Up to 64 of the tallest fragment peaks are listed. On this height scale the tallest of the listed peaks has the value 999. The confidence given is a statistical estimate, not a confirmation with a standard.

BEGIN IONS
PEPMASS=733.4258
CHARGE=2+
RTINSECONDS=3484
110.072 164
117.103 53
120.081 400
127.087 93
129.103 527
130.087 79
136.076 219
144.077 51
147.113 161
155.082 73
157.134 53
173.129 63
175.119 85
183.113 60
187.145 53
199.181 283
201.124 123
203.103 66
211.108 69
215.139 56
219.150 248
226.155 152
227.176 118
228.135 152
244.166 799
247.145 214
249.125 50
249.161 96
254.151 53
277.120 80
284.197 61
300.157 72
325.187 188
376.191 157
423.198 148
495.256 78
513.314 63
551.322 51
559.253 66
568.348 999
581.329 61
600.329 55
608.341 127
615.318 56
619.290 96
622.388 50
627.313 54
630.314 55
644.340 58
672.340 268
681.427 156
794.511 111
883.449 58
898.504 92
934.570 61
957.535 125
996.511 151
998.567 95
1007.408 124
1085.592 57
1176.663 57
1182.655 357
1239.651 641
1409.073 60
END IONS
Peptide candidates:
1. LLGPSGM(+15.99)IIPNIPK (confidence 0.99)
Modified residues: oxidation on M7
Calculated monoisotopic mass: 1464.8374 Da
Error: -0.3 ppm
Share of listed intensity explained: 51%
Bonds covered: 9 of 13
Source protein: Exosome non-catalytic core subunit (CAALFM_CR02550CA, A0A1D8PS88)
Position in protein: 7-20
Measured neutral mass: 1464.837 Da
Annotated peaks: 147.113 -> y1, 244.166 -> y2, 568.348 -> y5, 681.427 -> y6, 794.511 -> y7, 998.567 -> y9, 1085.592 -> y10, 1182.655 -> y11, 227.176 -> b2, 284.197 -> b3, 672.340 -> b7, 898.504 -> b9, 129.103 -> y1-H2O, 130.087 -> y1-NH3, 226.155 -> y2-H2O, 551.322 -> y5-NH3, 934.570 -> y9-CH4SO, 608.341 -> b7-CH4SO, 199.181 -> a2, 644.340 -> a7, 325.187 -> internal IPN, 615.318 -> internal PSGM(+15.99)II

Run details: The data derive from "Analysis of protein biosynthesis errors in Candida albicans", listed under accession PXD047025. The analysed material came from Candida albicans. The sample: strain: T0; genotype: wild type; material: cells; medium: YPD; time: exponential phase (OD 1.0-1.5). Digestion was done with trypsin. Data acquired on Q Exactive.